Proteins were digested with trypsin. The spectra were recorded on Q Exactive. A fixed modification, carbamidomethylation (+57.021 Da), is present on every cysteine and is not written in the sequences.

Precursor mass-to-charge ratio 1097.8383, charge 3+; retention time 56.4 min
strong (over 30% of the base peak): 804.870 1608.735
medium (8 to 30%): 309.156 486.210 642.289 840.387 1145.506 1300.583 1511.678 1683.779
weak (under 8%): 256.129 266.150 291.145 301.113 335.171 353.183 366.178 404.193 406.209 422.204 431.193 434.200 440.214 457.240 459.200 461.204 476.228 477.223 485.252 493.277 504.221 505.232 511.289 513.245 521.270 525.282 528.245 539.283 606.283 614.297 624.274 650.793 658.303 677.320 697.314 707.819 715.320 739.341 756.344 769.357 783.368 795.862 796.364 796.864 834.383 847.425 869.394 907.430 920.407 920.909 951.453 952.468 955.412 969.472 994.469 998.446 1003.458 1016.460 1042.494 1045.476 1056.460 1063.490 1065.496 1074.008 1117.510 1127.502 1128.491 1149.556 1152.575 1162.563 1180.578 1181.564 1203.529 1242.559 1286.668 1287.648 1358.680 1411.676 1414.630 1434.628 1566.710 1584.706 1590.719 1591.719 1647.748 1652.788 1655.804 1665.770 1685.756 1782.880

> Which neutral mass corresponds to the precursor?
Take the m/z, subtract 1.00728, multiply what remains by 3, and you get 3290.493 Da.

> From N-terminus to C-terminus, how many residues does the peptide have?
35 residues long.

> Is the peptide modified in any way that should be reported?
Modifications to report: none.

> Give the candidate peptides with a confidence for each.
GGFGGGAPGGPGFEPPASSVPPNPFTDYATAGSDR [0.99]

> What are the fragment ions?
256.129  internal-PAS
266.150  internal-PPA
309.156  internal-PPN
353.183  internal-PPAS
366.178  internal-PGGPG
406.209  internal-PPNP
431.193  internal-PGFE
434.200  y4
440.214  internal-PPASS
461.204  internal-PFTD
476.228  a7
486.210  b7-18
504.221  b7
505.232  y5
513.245  internal-PGGPGF
528.245  internal-PGFEP
539.283  internal-PPASSV
606.283  y6
642.289  y12-17^2
650.793  y12^2
658.303  b9
677.320  y7
697.314  b10-18
707.819  y13^2
715.320  b10
756.344  y14^2
795.862  y15-18^2
796.364  y15-17^2
796.864  y15-17^2 13C
804.870  y15^2
840.387  y8
869.394  b12
955.412  y9
998.446  b13-18
1016.460  b13
1056.460  y10
1065.496  y21-17^2
1074.008  y21^2
1117.510  a14
1127.502  b14-18
1145.506  b14
1203.529  y11
1242.559  b15
1300.583  y12
1414.630  y13
1511.678  y14
1566.710  b19-18
1584.706  b19
1590.719  y15-18
1591.719  y15-17
1608.735  y15
1665.770  b20-18
1683.779  b20

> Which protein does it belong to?
RRM domain-containing protein (FUG_LOCUS350155, A0A4E9DLV3, Gibberella zeae), residues 215 to 249.

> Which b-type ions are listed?
b7, b9, b10, b12, b13, b14, b15, b19 and b20.

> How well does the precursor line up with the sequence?
Theory gives m/z 1097.8374; the error is then +0.8 ppm.

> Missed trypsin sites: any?
Missed sites: 0.